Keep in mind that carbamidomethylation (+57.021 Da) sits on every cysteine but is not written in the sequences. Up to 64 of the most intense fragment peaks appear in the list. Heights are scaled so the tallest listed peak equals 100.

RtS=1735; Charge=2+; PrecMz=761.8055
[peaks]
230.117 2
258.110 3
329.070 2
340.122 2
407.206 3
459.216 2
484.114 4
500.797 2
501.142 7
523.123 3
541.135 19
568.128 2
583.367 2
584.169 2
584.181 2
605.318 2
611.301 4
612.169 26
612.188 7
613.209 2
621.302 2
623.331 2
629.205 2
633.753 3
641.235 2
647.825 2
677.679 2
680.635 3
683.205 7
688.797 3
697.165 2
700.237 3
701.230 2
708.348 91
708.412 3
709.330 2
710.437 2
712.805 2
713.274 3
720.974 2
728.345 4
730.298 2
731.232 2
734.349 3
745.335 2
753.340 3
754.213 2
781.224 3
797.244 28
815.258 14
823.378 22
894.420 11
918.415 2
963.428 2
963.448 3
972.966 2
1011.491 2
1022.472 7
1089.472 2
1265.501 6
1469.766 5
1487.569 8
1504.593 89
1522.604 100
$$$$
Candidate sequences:
1. QEY[Phospho]GAADPGFTMR [0.99]
Modified residues: phosphorylation on Y3
Calculated monoisotopic mass: 1521.5959 Da
Error: +0.3 ppm
Explained intensity: 64%
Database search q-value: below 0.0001
Protein match: Leucine-rich repeat and calponin homology domain-containing protein 2 (LRCH2, Q5VUJ6)
Measured neutral mass: 1521.596 Da
Order taken from the database: Q1-E2, G4-A5, G9-F10, T11-R13
Interpreted peaks:
* 230.117 = a2
* 258.110 = b2
* 407.206 = y3
* 484.114 = b3-NH3
* 501.142 = b3
* 541.135 = b4-NH3
* 611.301 = y5
* 612.169 = b5-NH3
* 629.205 = b5
* 683.205 = b6-NH3
* 700.237 = b6
* 708.348 = y6
* 712.805 = p-H3PO4++
* 797.244 = b7-H2O
* 815.258 = b7
* 823.378 = y7
* 894.420 = y8
* 1022.472 = y10
* 1265.501 = y11
* 1522.604 = p

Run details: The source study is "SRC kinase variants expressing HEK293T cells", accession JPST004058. Source species: Homo sapiens. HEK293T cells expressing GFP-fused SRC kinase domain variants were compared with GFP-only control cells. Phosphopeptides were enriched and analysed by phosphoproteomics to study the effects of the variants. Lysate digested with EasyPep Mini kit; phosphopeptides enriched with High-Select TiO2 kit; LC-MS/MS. Experimental condition: strain: HEK293T; material: cell lysate; extract: TiO2 phosphopeptide enrichment. The digest was prepared with trypsin.